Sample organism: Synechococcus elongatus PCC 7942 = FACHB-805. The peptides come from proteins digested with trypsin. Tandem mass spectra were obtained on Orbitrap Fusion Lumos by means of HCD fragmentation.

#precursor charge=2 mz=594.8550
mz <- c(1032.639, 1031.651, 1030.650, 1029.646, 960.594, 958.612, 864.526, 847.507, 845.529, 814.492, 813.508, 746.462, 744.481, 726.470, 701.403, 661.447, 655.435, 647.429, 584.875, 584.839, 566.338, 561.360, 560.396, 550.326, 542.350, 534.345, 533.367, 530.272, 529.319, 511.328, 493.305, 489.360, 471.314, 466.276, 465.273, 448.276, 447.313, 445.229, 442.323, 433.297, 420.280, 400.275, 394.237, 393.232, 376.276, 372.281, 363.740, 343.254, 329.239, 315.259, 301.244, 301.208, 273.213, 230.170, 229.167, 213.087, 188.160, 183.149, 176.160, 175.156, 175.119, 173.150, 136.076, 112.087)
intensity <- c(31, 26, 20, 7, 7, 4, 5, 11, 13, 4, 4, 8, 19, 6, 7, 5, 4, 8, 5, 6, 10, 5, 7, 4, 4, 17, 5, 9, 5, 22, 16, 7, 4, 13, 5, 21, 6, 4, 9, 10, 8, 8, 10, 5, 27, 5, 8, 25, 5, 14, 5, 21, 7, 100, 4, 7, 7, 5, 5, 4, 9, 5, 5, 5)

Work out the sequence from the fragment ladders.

Precursor neutral mass is 1187.695 Da (m/z 594.8550, charge state 2+).

Stepping through the y ions from the C-terminus, beginning from water plus a proton (19.018):
y1 376.276: +357.258 = K(+229.16)
y2 433.297: +57.021 = G
y3 534.345: +101.048 = T
y4 647.429: +113.084 = L/I
y5 744.481: +97.052 = P
y6 845.529: +101.048 = T
y7 958.612: +113.083 = L/I
Mass difference, last y ion to MH+: 230.09 = a gap that may be E + T, or M + V (this step gives no order)

From these steps alone: [230.09 Da]LTPLTGK[TMT6plex]. Each L may be isoleucine.

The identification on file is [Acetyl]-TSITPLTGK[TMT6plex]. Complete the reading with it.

The gap of 230.09 is [Acetyl]-TS, calculated 230.090.
The whole peptide comes to 1187.696 Da, against 1187.695 measured.

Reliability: almost certain, 99%
Fragment matches: {"whole tag": 230.170, "y1": 376.276, "y5": 744.481, "y3": 534.345, "y6": 845.529, "y2": 433.297, "y4": 647.429, "y5-H2O^2+": 363.740, "b2-H2O": 213.087, "y5-H2O": 726.470, "y7": 958.612, "b4": 445.229}